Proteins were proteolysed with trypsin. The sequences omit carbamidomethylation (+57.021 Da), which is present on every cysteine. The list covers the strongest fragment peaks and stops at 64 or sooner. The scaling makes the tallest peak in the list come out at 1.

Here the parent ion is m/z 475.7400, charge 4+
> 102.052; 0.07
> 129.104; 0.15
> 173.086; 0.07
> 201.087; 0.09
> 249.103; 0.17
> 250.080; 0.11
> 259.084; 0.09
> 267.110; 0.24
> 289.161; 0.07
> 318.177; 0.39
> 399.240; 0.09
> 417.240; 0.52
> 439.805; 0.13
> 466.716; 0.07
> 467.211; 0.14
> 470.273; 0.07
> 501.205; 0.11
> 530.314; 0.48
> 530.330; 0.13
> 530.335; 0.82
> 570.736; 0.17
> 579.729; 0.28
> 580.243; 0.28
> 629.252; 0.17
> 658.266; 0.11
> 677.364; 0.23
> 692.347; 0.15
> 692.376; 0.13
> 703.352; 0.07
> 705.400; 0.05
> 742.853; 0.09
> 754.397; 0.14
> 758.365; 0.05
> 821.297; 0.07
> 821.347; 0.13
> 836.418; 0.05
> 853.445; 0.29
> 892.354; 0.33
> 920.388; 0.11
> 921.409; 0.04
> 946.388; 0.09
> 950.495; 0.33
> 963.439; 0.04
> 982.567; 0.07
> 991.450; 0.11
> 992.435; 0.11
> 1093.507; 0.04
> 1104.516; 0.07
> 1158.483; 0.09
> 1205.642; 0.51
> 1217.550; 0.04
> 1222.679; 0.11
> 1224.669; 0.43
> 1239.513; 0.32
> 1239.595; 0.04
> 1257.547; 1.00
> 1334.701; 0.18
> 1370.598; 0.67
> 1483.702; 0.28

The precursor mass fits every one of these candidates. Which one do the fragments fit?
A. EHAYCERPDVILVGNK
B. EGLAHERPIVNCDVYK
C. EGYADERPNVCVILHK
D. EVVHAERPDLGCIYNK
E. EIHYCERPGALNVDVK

Result: A, EHAYCERPDVILVGNK.

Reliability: 99%
Fragment ions:
y1-H2O 129.104
b2-H2O 249.103
b2 267.110
y3 318.177
y4 417.240
b4 501.205
y5 530.330
b9-H2O 2+ 570.736
b9 2+ 579.729
b7 946.388
b9 1158.483
y11-NH3 1222.679
b10-H2O 1239.513
b10 1257.547
b11 1370.598
b12 1483.702